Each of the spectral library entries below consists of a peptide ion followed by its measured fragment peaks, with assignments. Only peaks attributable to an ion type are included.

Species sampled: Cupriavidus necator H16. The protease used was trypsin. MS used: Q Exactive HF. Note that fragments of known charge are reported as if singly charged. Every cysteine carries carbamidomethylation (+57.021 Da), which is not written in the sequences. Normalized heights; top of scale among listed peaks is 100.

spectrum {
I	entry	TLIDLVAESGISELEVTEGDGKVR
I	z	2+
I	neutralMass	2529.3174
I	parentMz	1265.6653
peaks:
175.1193 : 38 (y1)
187.1439 : 76 (a2)
201.1236 : 14 (internal IS)
215.1398 : 88 (b2)
229.1180 : 24 (internal ID)
274.1875 : 13 (y2)
312.1558 : 15 (internal ISE-18)
330.1654 : 13 (internal ISE)
342.2022 : 46 (internal LID)
425.2399 : 43 (b4-18)
443.2506 : 75 (b4)
459.3032 : 100 (y4)
528.3392 : 19 (a5)
538.3251 : 22 (b5-18)
556.3326 : 38 (b5)
613.3427 : 12 (y6-18)
631.3527 : 31 (y6)
655.4020 : 18 (b6)
760.3958 : 19 (y7)
861.4444 : 26 (y8)
1202.6345 : 14 (y11)
1331.6713 : 17 (y12)
1418.7136 : 56 (y13)
1588.8237 : 29 (y15)
1675.8402 : 80 (y16)
1875.9303 : 48 (y18)
1975.0006 : 14 (y19)
}
ID confidence: 0.98

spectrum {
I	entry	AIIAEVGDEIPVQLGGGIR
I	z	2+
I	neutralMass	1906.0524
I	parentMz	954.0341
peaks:
157.1338 : 33 (a2)
175.1191 : 18 (y1)
185.1285 : 64 (b2)
201.0876 : 17 (internal AE)
272.1236 : 8 (internal VGD)
298.2132 : 40 (b3)
300.1571 : 6 (internal AEV)
314.1724 : 21 (internal IAE)
325.1874 : 6 (internal PVQ)
369.2485 : 23 (b4)
413.2402 : 5 (internal IAEV)
459.2687 : 12 (y5)
470.2974 : 8 (a5)
498.2926 : 17 (b5)
569.3624 : 5 (a6)
572.3491 : 5 (y6)
597.3574 : 6 (b6)
700.4091 : 7 (y7)
896.5311 : 100 (y9)
1009.6096 : 20 (y10)
1138.6593 : 21 (y11)
1253.6720 : 12 (y12)
1310.7057 : 61 (y13)
1409.7858 : 19 (y14)
1538.8198 : 9 (y15)
1609.8605 : 9 (y16)
}
ID confidence: 0.99

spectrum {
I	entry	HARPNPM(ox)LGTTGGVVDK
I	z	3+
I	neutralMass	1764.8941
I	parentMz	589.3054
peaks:
110.0717 : 100 (imm H)
129.1024 : 55 (y1-18)
130.0865 : 46 (y1-17)
147.1129 : 51 (y1)
159.0759 : 7 (internal GT)
181.1086 : 10 (y3^2+)
209.1035 : 14 (b2)
244.1297 : 8 (y2-18)
245.0943 : 6 (internal PM(ox))
262.1404 : 60 (y2)
337.1797 : 7 (b6^2+)
361.2080 : 16 (y3)
365.2049 : 12 (b3)
410.6992 : 12 (b7^2+)
559.2783 : 5 (b5-17)
574.3168 : 7 (y6)
576.3015 : 27 (b5)
675.3705 : 8 (y7)
833.4344 : 18 (y9)
946.5241 : 10 (y10)
}
ID confidence: 0.99

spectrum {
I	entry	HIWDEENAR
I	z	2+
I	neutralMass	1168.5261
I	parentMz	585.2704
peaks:
102.0558 : 2 (imm E)
110.0717 : 100 (imm H)
112.0870 : 2 (imm R-17)
158.0917 : 2 (y1-17)
175.1189 : 9 (y1)
223.1556 : 86 (a2)
246.1565 : 2 (y2)
251.1508 : 36 (b2)
360.1995 : 6 (y3)
489.2441 : 3 (y4)
618.2884 : 12 (y5)
733.3126 : 6 (y6)
919.3932 : 51 (y7)
1032.4698 : 15 (y8)
}
ID confidence: 0.99